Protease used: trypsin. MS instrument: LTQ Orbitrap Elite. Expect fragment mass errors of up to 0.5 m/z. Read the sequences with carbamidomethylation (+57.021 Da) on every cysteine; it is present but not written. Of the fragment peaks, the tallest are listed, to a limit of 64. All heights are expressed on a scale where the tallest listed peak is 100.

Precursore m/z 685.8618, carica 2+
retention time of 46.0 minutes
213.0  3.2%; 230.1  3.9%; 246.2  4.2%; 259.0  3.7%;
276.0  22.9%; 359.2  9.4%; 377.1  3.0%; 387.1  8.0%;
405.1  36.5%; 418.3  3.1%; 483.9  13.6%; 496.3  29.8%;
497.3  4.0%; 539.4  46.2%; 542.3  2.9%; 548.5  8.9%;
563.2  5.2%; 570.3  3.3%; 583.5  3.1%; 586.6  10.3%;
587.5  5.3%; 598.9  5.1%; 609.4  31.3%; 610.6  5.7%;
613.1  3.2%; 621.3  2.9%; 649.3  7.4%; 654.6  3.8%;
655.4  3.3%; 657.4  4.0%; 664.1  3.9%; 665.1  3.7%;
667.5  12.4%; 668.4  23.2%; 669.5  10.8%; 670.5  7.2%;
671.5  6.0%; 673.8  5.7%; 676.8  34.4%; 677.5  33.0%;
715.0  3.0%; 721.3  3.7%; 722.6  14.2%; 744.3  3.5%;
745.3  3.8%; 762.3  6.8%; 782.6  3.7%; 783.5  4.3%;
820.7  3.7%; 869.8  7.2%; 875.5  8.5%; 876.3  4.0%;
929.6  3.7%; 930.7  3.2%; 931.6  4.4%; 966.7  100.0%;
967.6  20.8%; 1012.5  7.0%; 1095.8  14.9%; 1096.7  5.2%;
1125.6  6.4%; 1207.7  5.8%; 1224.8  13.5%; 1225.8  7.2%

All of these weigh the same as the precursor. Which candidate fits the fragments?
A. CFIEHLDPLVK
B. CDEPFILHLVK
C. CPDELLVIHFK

Pick B, CDEPFILHLVK. Matches (b and y ions) = 7 for A, 20 for B and 4 for C.

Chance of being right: 99%
Annotation:
ion	m/z
y2	246.2
y3	359.2
y4	496.3
y5	609.4
y6	722.6
y7	869.8
y8	966.7
y8 2+	483.9
y9	1095.8
y9 2+	548.5
b2	276.0
b3	405.1
b5	649.3
b6	762.3
b7	875.5
b8	1012.5
b9	1125.6
b10	1224.8
y9-H2O 2+	539.4
b3-H2O	387.1
b6-H2O	744.3
a3	377.1
a5	621.3
p-H2O 2+	676.8
y4 iso1	497.3
y5 iso1	610.6
b7 iso1	876.3
y8 iso1	967.6
y9 iso1	1096.7
b10 iso1	1225.8